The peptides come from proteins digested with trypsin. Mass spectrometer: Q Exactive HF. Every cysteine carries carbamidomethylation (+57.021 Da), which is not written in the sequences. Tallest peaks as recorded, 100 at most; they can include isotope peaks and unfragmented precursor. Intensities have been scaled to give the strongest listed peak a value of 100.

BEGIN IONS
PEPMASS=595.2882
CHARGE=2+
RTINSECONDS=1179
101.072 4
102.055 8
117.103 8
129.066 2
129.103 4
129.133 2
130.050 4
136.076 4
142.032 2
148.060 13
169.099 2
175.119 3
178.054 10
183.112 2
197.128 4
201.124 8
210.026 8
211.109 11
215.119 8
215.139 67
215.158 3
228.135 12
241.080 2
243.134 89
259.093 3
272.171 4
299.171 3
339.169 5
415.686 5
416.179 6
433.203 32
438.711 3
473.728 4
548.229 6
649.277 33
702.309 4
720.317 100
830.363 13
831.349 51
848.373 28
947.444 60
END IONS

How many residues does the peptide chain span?
The peptide has 10 residues.

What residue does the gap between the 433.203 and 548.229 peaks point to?
The difference is 115.026, which corresponds to aspartate (D), residue mass 115.027.

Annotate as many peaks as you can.
720.317 is y6 | 243.134 is b2 | 215.139 is a2 | 947.444 is y8 | 831.349 is y7-NH3 | 649.277 is y5 | 433.203 is y3 | 848.373 is y7 | 148.060 is y1 | 830.363 is y7-H2O | 228.135 is int(VQ) | 102.055 is imm E | 416.179 is y3-NH3 | 548.229 is y4 | 415.686 is y7-H2O(2+) | 101.072 is imm Q | 130.050 is y1-H2O | 702.309 is y6-H2O | 299.171 is int(VQA) | 259.093 is y2-H2O

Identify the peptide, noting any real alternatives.
LEVQATDREE (99%)

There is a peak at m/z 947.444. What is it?
The signal at m/z 947.444 corresponds to y8, namely the last 8 residues (VQATDREE), charge 1+.

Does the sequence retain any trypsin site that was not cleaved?
It contains 1, located after R8.